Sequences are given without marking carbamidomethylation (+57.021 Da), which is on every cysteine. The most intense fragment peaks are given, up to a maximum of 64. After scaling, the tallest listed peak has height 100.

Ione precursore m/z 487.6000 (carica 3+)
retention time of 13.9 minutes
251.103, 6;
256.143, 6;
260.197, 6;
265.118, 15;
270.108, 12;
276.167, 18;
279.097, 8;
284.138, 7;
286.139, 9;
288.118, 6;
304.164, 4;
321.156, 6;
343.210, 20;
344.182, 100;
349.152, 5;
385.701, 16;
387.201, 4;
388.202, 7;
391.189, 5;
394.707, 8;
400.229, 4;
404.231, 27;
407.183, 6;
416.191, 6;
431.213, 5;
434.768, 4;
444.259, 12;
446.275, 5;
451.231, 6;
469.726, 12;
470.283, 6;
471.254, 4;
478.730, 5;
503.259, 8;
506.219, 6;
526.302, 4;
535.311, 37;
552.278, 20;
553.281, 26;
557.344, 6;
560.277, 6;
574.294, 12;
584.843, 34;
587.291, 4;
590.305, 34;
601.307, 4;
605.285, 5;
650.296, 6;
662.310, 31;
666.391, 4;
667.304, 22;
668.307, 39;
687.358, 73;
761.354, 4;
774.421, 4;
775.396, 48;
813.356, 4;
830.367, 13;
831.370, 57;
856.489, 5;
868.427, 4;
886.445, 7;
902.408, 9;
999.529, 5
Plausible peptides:
#1 EYVGRPTTLTPAR: 0.99
Modifications: none | Backbone bonds with an ion: 6 of 12 | Species: Myxococcus xanthus | Precursor neutral mass: 1459.778 Da
Peak annotations: 265.12 a2 | 343.21 y3 | 444.26 y4 | 526.30 y10-H2O^2 | 535.31 y10^2 | 557.34 y5 | 584.84 y11^2 | 587.29 b5-H2O | 856.49 y8 | 886.45 b8-H2O | 999.53 b9-H2O
Further peaks fit a co-eluting peptide: AAYDTFER [z=2] - 304.16 y2 | 451.23 y3 | 552.28 y4 | 667.30 y5 | 830.37 y6

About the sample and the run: Source organism: Myxococcus xanthus. Experimental condition: material: cells; treatment: biotin 100 µM and cephalexin 35 µg/ml; time: 4 h; medium: 1% CTT liquid medium; extract: streptavidin enrichment of biotinylated proteins, on-bead tryptic digest. Digestion of the proteins employed trypsin. Spectra were recorded on Orbitrap Exploris 480 using HCD fragmentation.